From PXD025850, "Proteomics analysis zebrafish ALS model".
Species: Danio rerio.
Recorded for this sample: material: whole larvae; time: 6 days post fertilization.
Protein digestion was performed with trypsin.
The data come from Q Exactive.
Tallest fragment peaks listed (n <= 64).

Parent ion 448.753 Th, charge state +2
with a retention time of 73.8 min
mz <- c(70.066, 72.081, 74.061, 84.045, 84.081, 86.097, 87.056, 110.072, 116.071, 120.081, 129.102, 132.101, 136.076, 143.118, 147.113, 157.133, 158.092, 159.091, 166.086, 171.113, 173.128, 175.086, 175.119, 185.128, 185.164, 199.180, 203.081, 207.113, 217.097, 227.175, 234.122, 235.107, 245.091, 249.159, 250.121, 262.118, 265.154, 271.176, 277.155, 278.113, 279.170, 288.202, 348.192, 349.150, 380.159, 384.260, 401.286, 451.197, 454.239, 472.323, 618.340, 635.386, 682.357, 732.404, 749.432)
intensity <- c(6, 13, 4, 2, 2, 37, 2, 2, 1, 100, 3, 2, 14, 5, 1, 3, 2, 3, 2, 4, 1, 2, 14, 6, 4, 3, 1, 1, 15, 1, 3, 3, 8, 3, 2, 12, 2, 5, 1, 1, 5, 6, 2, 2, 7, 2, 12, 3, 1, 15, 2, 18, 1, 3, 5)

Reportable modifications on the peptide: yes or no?
Nope.

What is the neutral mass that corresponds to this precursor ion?
Computed: 895.491 Da. Method: (m/z − 1.00728) × 2.

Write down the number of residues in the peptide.
The peptide is 7 residues long.

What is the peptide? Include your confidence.
FNYAIIR
Match probability: 0.99

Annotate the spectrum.
175.119: y1 +R | 288.202: y2 +I | 401.286: y3 +I | 472.323: y4 +A | 635.386: y5 +Y | 749.432: y6 +N | 262.118: b2 +FN | 158.092: y1-NH3 | 271.176: y2-NH3 | 384.260: y3-NH3 | 732.404: y6-NH3 | 245.091: b2-NH3 | 234.122: a2 | 157.133: int. AI-CO | 185.128: int. AI | 199.180: int. II-CO | 207.113: int. YA-CO | 227.175: int. II | 235.107: int. YA | 278.113: int. NY | 348.192: int. YAI | 349.150: int. NYA | 86.097: immonium L/I | 87.056: immonium N | 120.081: immonium F | 136.076: immonium Y